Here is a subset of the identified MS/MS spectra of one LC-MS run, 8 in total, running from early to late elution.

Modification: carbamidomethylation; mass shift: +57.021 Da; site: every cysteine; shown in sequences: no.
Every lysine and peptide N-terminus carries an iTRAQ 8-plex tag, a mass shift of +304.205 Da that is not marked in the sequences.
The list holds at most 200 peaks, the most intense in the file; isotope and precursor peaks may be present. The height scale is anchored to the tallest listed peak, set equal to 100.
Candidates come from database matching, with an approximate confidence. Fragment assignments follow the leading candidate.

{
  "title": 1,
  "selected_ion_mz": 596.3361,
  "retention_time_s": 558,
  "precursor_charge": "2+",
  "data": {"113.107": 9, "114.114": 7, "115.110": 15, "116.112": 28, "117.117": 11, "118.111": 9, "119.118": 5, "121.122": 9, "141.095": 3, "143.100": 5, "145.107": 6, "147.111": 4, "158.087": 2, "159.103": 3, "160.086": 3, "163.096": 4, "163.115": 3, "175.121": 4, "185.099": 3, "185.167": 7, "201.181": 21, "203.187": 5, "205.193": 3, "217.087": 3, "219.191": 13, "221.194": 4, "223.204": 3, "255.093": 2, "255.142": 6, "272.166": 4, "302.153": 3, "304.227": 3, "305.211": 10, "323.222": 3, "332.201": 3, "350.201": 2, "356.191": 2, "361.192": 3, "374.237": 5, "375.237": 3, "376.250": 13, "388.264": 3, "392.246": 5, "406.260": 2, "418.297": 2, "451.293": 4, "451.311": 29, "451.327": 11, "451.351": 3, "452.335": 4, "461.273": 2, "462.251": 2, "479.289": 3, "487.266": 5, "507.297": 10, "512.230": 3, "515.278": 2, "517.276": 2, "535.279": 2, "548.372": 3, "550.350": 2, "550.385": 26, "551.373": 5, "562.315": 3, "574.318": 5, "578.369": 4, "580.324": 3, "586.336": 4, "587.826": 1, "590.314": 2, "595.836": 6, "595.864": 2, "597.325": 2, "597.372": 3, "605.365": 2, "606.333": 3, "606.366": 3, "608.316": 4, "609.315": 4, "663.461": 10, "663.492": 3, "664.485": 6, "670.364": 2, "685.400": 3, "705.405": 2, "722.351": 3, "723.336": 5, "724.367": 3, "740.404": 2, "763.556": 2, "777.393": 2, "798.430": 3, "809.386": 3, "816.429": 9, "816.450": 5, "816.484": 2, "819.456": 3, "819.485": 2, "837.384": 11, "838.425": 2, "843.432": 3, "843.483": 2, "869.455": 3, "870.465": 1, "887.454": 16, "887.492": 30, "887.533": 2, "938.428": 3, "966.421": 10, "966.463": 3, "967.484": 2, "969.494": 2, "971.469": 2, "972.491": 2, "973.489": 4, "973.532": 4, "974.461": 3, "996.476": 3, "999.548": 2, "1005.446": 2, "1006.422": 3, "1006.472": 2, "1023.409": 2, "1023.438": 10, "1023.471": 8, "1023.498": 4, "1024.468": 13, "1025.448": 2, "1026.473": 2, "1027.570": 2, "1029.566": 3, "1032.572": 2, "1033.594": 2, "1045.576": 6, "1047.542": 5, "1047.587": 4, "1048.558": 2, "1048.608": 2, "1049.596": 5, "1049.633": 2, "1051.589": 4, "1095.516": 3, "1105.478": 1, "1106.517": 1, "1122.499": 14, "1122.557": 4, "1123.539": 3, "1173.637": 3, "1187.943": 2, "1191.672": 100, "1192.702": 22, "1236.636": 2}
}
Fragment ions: reporter = 116.112 | reporter = 115.110 | b1 = 376.250 | reporter = 117.117 | b2 = 507.297 | reporter = 113.107 | reporter = 118.111 | reporter = 121.122 | reporter = 114.114 | y2-NH3 = 255.142 | y7 = 816.450 | reporter = 119.118 | y4 = 487.266 | y2 = 272.166 | a3 = 578.369 | y1 = 175.121 | y5 = 586.336 | y6 = 685.400 | a2 = 479.289 | y7-H2O = 798.430 | b3 = 606.366 | b5 = 819.456 | y3-NH3 = 356.191 | prec-NH3++ = 587.826
Peptide call: AMVVNTPR, probability 0.90
Residues whose order the peaks leave open: none

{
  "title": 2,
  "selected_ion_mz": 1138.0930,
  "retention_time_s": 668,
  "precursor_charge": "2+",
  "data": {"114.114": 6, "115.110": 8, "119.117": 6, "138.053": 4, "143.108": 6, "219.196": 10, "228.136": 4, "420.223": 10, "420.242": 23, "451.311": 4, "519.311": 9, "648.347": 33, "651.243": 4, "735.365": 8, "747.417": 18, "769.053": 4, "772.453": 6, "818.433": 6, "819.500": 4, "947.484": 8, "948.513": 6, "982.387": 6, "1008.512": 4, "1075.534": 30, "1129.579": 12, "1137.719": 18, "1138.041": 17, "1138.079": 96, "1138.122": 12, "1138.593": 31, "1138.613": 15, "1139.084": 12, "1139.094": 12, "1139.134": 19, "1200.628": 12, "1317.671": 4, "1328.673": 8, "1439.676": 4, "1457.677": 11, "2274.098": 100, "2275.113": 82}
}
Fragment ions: b3 = 648.347 | b1 = 420.242 | b4 = 747.417 | y9 = 1200.628 | prec-NH3++ = 1129.579 | b2 = 519.311 | reporter = 115.110 | b6 = 947.484 | y10 = 1328.673 | reporter = 114.114 | reporter = 119.117 | y4 = 772.453 | b10 = 1317.671 | y1 = 451.311
Peptide call: DVEVAEQGQGGEYSAK, probability 0.99
Residues whose order the peaks leave open: A5-E6, G8-G10, G11-E12, Y13-A15

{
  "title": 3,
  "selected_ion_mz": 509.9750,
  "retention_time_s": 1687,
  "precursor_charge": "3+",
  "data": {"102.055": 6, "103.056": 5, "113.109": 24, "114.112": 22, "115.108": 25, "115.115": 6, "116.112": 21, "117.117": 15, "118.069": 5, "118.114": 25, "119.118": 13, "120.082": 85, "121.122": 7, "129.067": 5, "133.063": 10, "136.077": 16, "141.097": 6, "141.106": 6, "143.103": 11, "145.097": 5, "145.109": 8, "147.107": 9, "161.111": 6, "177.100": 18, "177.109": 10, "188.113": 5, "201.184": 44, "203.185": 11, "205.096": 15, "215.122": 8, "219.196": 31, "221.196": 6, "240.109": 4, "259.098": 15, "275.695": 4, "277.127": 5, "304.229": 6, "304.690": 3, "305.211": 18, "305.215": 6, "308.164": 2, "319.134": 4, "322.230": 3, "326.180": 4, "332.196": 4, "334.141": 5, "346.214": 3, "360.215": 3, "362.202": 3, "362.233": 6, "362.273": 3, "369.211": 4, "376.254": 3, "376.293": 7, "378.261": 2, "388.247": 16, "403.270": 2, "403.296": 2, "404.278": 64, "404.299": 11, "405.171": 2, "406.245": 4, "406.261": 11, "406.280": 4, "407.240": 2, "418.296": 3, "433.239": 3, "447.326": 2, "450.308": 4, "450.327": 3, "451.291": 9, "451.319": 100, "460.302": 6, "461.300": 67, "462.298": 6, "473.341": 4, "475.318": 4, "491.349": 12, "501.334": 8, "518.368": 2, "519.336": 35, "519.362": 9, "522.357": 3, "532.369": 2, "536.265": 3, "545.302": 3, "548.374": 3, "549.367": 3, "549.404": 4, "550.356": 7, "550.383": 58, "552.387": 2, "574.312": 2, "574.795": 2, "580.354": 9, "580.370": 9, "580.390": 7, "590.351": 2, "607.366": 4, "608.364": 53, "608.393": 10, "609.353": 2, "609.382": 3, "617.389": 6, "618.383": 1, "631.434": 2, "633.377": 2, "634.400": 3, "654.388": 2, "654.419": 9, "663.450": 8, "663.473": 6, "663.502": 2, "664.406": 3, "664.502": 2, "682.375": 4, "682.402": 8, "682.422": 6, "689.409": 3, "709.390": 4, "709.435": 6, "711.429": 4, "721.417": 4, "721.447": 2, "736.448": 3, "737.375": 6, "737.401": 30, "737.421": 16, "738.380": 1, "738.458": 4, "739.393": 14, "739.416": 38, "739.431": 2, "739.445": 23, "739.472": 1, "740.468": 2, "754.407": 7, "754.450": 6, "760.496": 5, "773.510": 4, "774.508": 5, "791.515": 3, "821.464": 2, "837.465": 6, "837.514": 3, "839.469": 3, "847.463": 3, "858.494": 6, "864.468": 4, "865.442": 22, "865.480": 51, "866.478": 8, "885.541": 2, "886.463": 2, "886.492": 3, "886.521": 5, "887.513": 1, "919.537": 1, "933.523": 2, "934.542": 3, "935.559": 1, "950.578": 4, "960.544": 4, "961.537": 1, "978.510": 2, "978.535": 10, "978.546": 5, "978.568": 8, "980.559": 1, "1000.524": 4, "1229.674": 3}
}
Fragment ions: y1 = 451.319 | b2 = 461.300 | b1 = 404.278 | y2 = 550.383 | b3 = 608.364 | b5 = 865.480 | reporter = 118.114 | reporter = 115.108 | reporter = 113.109 | reporter = 114.112 | reporter = 116.112 | whole tag = 305.211 | b4 = 737.421 | reporter = 117.117 | reporter = 119.118 | a3 = 580.370 | b5 iso1 = 866.478 | reporter = 121.122 | a1 = 376.293 | immonium E = 102.055 | y3 = 663.473 | reporter = 115.115 | y4-NH3 = 774.508 | internal GFE = 334.141 | b6 = 978.546 | y2++ = 275.695 | y4-H2O = 773.510 | b6-H2O = 960.544 | y4 = 791.515 | b5-H2O = 847.463 | internal FEQ = 405.171 | b3-H2O = 590.351 | y2-H2O = 532.369
Peptide call: VGFEQLVK, probability 0.99
Residues whose order the peaks leave open: none

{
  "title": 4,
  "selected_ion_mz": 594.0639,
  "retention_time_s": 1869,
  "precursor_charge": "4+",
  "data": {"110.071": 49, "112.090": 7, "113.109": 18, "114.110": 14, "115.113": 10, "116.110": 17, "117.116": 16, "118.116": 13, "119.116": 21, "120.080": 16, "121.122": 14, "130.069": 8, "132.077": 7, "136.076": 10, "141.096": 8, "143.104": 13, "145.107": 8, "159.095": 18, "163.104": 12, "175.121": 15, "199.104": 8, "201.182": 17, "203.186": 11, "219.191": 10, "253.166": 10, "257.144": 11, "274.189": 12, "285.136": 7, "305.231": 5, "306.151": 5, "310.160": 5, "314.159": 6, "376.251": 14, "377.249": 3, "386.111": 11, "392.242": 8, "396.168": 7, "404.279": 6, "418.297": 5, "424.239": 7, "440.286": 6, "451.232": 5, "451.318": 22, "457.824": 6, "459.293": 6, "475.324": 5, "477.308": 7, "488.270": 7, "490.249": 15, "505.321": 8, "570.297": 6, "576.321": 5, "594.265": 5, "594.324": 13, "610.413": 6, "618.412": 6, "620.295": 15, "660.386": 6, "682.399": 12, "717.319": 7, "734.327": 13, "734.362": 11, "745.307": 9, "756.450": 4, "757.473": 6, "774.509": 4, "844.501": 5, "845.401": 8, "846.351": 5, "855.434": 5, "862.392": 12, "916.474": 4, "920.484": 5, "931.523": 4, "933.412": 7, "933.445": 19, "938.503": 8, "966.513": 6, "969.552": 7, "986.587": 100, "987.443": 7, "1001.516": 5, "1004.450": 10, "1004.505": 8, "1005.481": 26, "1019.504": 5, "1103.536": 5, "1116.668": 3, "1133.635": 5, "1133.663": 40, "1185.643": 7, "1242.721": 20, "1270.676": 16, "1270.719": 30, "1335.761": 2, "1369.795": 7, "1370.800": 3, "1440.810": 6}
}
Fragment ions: b6 = 986.587 | immonium H = 110.071 | b7 = 1133.663 | b8 = 1270.719 | reporter = 119.116 | a8 = 1242.721 | y7 = 933.445 | reporter = 113.109 | reporter = 116.110 | reporter = 117.116 | y4 = 620.295 | y1 = 175.121 | reporter = 114.110 | reporter = 121.122 | reporter = 118.116 | y5 = 734.327 | y6 = 862.392 | y2 = 274.189 | reporter = 115.113 | y8 = 1004.450 | b1 = 392.242 | b2 = 505.321 | b6-NH3 = 969.552 | y8-NH3 = 987.443 | y5-NH3 = 717.319 | b9 = 1369.795 | internal FH = 285.136 | b8+++ = 424.239 | b4-NH3 = 757.473 | b10 = 1440.810 | b3 = 618.412 | y9 = 1103.536 | b11++ = 756.450 | b4 = 774.509 | b9 iso1 = 1370.800
Peptide call: SLLRPDFHVAAQNCWVR, probability 0.99
Residues whose order the peaks leave open: P5-D6, C14-W15

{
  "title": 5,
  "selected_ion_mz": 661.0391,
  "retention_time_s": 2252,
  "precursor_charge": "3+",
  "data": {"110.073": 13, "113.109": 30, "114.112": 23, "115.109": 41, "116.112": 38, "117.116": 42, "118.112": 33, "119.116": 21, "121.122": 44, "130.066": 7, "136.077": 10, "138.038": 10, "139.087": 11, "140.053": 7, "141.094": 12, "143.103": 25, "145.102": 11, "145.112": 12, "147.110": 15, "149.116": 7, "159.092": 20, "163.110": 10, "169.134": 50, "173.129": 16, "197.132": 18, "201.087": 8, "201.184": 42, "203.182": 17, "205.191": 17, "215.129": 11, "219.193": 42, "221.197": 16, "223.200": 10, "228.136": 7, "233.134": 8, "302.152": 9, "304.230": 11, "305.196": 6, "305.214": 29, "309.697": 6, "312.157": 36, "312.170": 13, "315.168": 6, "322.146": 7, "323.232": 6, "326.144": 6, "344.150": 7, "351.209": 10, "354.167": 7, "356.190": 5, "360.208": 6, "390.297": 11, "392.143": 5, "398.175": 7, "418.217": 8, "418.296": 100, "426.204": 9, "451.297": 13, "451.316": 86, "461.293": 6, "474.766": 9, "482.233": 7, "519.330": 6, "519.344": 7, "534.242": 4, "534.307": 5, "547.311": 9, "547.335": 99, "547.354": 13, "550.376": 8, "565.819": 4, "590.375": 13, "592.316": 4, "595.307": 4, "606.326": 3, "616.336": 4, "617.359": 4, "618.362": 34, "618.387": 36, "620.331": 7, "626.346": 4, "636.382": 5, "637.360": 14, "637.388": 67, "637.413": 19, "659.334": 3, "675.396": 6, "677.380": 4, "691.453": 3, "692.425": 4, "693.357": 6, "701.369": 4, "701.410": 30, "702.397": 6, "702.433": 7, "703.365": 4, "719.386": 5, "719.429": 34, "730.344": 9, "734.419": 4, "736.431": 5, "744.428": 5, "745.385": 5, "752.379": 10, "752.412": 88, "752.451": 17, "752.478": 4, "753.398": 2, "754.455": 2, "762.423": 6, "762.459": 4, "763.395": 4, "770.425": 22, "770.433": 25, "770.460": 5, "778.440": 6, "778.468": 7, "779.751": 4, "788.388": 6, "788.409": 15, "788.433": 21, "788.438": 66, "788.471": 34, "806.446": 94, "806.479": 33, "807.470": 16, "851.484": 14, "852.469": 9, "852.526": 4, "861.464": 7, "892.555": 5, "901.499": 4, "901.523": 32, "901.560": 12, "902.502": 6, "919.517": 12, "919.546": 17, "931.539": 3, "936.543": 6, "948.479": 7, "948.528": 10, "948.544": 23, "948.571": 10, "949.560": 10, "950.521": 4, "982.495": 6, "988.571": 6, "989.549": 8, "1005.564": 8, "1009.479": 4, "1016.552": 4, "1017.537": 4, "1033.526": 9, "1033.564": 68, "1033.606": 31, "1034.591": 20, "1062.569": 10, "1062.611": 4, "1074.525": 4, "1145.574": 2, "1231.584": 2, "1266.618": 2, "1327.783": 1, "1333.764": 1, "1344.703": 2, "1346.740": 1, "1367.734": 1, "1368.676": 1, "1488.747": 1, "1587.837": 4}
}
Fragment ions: b1 = 418.296 | b2 = 547.335 | b5 = 806.446 | y3 = 752.412 | y1 = 451.316 | b7 = 1033.564 | y2 = 637.388 | b5-H2O = 788.438 | reporter = 121.122 | reporter = 117.116 | reporter = 115.109 | reporter = 116.112 | b3 = 618.387 | b4 = 719.429 | reporter = 118.112 | b6-H2O = 901.523 | b4-H2O = 701.410 | reporter = 113.109 | reporter = 114.112 | y5 = 948.544 | reporter = 119.116 | immonium W = 159.092 | b6 = 919.546 | y4 = 851.484 | a3 = 590.375 | a1 = 390.297 | y6 = 1062.569 | y5++ = 474.766 | internal EA = 201.087 | a2 = 519.344 | y3-H2O = 734.419 | b7-NH3 = 1016.552 | b10 = 1344.703 | y9-NH3 = 1346.740
Peptide call: LEATSINPVDWK, probability 0.99
Residues whose order the peaks leave open: none

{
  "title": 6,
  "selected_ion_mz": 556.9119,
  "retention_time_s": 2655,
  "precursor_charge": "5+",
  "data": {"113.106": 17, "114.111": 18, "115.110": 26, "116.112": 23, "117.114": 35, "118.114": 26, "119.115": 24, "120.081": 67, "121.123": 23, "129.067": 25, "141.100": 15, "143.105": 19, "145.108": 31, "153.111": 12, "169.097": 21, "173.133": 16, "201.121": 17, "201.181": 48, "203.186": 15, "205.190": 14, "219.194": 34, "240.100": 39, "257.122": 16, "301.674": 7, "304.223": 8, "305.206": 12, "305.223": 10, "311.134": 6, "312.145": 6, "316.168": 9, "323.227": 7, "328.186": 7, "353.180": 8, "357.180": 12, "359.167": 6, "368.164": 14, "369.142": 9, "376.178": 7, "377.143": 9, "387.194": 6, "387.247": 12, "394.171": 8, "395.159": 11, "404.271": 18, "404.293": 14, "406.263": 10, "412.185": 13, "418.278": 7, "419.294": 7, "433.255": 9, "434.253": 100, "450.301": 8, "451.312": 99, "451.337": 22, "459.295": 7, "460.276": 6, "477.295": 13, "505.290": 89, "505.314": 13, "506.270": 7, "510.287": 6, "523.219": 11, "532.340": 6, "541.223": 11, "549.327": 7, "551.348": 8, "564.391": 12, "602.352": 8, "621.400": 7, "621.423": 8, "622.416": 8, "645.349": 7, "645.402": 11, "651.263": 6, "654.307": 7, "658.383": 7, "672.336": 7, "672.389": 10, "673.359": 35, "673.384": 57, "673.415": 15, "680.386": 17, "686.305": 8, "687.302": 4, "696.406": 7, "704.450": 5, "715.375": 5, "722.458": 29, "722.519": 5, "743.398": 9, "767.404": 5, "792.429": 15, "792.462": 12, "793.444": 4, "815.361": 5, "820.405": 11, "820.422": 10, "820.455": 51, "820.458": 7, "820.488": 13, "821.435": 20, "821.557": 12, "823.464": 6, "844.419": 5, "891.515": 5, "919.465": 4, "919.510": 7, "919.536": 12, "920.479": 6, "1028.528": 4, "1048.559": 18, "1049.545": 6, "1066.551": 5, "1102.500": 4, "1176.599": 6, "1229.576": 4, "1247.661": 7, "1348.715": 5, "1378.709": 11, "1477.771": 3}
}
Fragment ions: b1 = 434.253 | y1 = 451.312 | b2 = 505.290 | b4 = 673.384 | b5 = 820.455 | reporter = 117.114 | y4 = 722.458 | reporter = 115.110 | reporter = 118.114 | reporter = 119.115 | reporter = 116.112 | reporter = 114.111 | b7 = 1048.559 | reporter = 113.106 | a2 = 477.295 | y2 = 564.391 | a1 = 406.263 | b3 = 602.352 | y3 = 621.423 | b6 = 919.510 | internal PAFVEQ = 672.336 | b9 = 1247.661 | y6-NH3++ = 459.295 | b8 = 1176.599 | y4-H2O = 704.450 | a6 = 891.515 | b10 = 1348.715 | b11 = 1477.771
Peptide call: EAPAFVEQATEQQILVTGIK, probability 0.99
Residues whose order the peaks leave open: Q12-V16

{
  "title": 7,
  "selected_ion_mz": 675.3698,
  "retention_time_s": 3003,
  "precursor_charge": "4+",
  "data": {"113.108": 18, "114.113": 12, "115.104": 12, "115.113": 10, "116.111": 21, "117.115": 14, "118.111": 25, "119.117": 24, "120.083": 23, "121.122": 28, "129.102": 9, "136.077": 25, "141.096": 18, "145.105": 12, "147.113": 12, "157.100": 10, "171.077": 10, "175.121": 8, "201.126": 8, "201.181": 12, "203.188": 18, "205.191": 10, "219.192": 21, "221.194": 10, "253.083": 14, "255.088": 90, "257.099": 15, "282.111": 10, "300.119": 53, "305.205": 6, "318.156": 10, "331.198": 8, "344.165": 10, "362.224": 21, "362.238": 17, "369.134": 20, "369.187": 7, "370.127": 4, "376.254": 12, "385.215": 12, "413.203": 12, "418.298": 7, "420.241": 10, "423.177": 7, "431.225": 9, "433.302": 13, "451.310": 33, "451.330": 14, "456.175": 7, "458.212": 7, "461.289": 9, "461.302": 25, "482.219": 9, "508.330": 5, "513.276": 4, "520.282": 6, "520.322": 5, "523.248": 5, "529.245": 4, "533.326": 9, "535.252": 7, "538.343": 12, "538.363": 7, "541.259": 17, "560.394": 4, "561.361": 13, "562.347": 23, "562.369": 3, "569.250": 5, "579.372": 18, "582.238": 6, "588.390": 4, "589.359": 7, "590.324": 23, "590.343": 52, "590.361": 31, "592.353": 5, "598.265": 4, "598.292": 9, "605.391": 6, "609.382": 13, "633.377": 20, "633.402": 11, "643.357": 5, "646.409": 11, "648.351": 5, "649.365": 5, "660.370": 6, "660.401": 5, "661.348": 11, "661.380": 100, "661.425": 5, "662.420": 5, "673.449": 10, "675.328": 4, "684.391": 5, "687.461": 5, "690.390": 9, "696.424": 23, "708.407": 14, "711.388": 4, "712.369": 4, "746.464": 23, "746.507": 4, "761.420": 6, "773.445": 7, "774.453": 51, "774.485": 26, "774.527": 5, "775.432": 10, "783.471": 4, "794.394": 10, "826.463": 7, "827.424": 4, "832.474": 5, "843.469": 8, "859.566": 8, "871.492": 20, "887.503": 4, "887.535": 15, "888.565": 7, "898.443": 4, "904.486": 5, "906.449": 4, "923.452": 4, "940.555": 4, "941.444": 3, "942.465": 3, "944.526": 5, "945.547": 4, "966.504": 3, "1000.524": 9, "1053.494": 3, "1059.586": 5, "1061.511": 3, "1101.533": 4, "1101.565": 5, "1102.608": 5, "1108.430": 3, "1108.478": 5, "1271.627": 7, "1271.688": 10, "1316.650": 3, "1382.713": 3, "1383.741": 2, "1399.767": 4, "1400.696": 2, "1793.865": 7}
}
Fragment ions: b4 = 661.380 | internal PSD = 300.119 | b3 = 590.343 | b5 = 774.453 | y1 = 451.310 | reporter = 121.122 | reporter = 118.111 | immonium Y = 136.077 | b2 = 461.302 | reporter = 119.117 | a3 = 562.347 | a5 = 746.464 | reporter = 116.111 | y4 = 871.492 | reporter = 113.108 | y2 = 579.372 | internal PSDLQ = 541.259 | b1 = 362.238 | b6 = 887.535 | reporter = 117.115 | y3 = 708.407 | y2-H2O = 561.361 | a2 = 433.302 | reporter = 114.113 | internal IPSD = 413.203 | reporter = 115.104 | y8 = 1271.688 | reporter = 115.113 | y5 = 1000.524 | y6 = 1101.565 | b4-H2O = 643.357 | y13++ = 906.449 | y9-NH3 = 1382.713 | y2-H2O iso1 = 562.369
Peptide call: GVEALIPSDLQGLTEYEQK, probability 0.99
Residues whose order the peaks leave open: P7-Q11, G12-L13

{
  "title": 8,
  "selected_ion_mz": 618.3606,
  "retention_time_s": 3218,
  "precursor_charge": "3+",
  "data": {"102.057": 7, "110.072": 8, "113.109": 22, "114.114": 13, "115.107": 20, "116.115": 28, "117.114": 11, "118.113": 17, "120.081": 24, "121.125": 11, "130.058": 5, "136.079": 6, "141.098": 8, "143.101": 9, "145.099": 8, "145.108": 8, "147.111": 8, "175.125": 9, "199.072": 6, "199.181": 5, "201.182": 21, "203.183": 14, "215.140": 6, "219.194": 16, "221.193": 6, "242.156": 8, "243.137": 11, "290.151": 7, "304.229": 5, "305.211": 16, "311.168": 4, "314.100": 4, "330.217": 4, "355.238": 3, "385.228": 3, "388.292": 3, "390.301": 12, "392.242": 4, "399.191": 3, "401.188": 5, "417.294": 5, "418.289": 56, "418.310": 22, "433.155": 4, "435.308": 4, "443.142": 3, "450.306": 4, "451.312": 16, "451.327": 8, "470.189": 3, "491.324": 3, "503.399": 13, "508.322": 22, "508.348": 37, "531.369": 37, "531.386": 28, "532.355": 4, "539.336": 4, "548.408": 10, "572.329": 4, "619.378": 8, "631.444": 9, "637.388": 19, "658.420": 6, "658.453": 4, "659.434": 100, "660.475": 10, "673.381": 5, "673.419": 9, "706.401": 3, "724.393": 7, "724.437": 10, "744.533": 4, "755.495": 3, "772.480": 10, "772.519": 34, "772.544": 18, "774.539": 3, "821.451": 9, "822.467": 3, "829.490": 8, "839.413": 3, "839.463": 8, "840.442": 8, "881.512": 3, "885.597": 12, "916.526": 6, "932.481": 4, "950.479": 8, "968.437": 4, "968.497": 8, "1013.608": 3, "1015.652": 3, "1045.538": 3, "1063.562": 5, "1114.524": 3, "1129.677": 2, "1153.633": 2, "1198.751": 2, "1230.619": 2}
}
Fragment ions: b3 = 659.434 | b1 = 418.289 | y2 = 508.348 | b4 = 772.519 | reporter = 116.115 | b2 = 531.386 | reporter = 113.109 | reporter = 115.107 | y3 = 637.388 | reporter = 118.113 | whole tag = 305.211 | y1 = 451.312 | reporter = 114.114 | b5 = 885.597 | a1 = 390.301 | reporter = 117.114 | a3 = 631.444 | y6 = 968.497 | y6-H2O = 950.479 | y7-H2O = 1063.562 | y4-H2O = 706.401 | b4-NH3 = 755.495 | b7 = 1129.677
Peptide call: LLQILEDSEGK, probability 0.99
Residues whose order the peaks leave open: E6-D7

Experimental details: In terms of species, the sample is from Arachis hypogaea. Experimental condition: run type: fraction series; material: shell; extract: high-pH reversed-phase peptide fraction; itraq channels: mixed treatment conditions. The protease here was trypsin. The spectra were recorded on TripleTOF 5600.